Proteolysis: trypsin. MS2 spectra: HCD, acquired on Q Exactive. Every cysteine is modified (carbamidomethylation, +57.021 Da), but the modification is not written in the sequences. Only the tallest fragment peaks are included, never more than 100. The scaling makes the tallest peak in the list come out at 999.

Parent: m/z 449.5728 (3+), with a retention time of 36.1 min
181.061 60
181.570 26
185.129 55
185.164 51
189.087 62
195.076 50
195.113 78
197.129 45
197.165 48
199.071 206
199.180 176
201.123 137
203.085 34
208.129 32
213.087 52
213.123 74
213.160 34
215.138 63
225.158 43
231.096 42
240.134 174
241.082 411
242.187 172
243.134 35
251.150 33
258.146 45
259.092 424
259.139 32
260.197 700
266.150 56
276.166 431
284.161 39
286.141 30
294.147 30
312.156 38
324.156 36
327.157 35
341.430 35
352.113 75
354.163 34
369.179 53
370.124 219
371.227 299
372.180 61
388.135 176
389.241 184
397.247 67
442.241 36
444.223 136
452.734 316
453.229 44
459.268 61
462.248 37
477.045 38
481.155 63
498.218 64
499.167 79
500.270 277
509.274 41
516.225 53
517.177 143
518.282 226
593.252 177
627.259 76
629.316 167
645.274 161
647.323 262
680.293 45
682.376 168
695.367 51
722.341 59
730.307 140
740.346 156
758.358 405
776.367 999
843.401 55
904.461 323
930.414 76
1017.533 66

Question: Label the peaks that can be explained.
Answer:
m/z 260.197: y2 +LK
m/z 389.241: y3 +E
m/z 518.282: y4 +E
m/z 647.323: y5 +E
m/z 776.367: y6 +E
m/z 904.461: y7 +K
m/z 452.734: y7^2+
m/z 509.274: y8^2+ +L
m/z 242.187: y2-18
m/z 371.227: y3-18
m/z 500.270: y4-18
m/z 629.316: y5-18
m/z 758.358: y6-18
m/z 444.223: y7-17^2+
m/z 199.071: b2-18
m/z 312.156: b3-18
m/z 682.376: b6-18
m/z 189.087: a2
m/z 201.123: int. SL
m/z 215.138: int. EL-28
m/z 231.096: int. EE-28
m/z 240.134: int. KE-18
m/z 241.082: int. EE-18
m/z 243.134: int. EL
m/z 258.146: int. KE
m/z 259.092: int. EE
m/z 370.124: int. EEE-18
m/z 388.135: int. EEE
m/z 517.177: int. EEEE

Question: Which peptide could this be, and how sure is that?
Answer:
1. ESLLKEEEELK, very high, 99%

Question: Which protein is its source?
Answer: Uncharacterized protein (LMXM_22_0730, E9AVQ7), residues 384 to 394.